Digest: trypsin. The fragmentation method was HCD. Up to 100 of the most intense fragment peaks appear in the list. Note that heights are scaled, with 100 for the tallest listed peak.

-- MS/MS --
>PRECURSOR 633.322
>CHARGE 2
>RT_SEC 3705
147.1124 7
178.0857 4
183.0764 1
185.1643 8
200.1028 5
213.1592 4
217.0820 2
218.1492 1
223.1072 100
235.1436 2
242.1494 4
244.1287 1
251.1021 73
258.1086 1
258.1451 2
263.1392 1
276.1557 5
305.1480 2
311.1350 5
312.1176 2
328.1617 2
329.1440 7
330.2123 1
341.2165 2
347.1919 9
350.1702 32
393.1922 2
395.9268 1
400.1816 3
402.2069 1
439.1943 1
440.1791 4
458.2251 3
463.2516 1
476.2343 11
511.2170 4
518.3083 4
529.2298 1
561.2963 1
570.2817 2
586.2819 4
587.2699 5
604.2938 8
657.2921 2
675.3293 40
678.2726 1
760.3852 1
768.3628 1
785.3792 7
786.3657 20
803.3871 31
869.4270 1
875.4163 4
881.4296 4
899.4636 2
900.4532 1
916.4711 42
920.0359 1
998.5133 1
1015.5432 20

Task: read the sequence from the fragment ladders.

A neutral mass of 1264.629 Da follows from the precursor at m/z 633.322 with charge 2+.

Here is the y series, read from the C-terminus and starting from water plus a proton (19.018):
y1 147.1124: +128.0946 = K
y2 276.1557: +129.0433 = E
y3 347.1919: +71.0362 = A
y4 476.2343: +129.0424 = E
y5 604.2938: +128.0595 = Q
y6 675.3293: +71.0355 = A
y7 803.3871: +128.0578 = Q
y8 916.4711: +113.0840 = L/I
y9 1015.5432: +99.0721 = V
The gap from the last y ion to the whole peptide (MH+) is 250.09, which corresponds to a gap that fits S + Y (order open)

For the b series, read from the N-terminus and start from a proton (1.007):
b2 251.1021: +250.0948 = a gap that fits S + Y (order open)
b3 350.1702: +99.0681 = V
b4 463.2516: +113.0814 = L/I

What the steps support is (250.0948 Da)VLQAQEAEK; they leave the rest open. I and L are not distinguished.

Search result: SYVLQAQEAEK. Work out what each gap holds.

250.0948 = SY (calculated 250.095)
Calculated mass 1264.630 Da; observed 1264.629 Da.

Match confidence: 99%
Matched peaks: 147.11: y1; 185.16: internal-VL-CO; 200.10: internal-QA; 213.16: internal-VL; 223.11: a2; 235.14: internal-YV-CO; 242.15: internal-LQ; 251.10: b2; 258.11: internal-QE; 258.15: y2-H2O; 263.14: internal-YV; 276.16: y2; 311.14: internal-AQE-H2O; 328.16: internal-QAQ; 329.14: internal-AQE; 341.22: internal-VLQ; 347.19: y3; 350.17: b3; 393.19: y7-H2O²⁺; 400.18: internal-AQEA; 458.23: y4-H2O; 463.25: b4; 476.23: y4; 586.28: y5-H2O; 587.27: y5-NH3; 604.29: y5; 675.33: y6; 785.38: y7-H2O; 786.37: y7-NH3; 803.39: y7; 916.47: y8; 998.51: y9-NH3; 1015.54: y9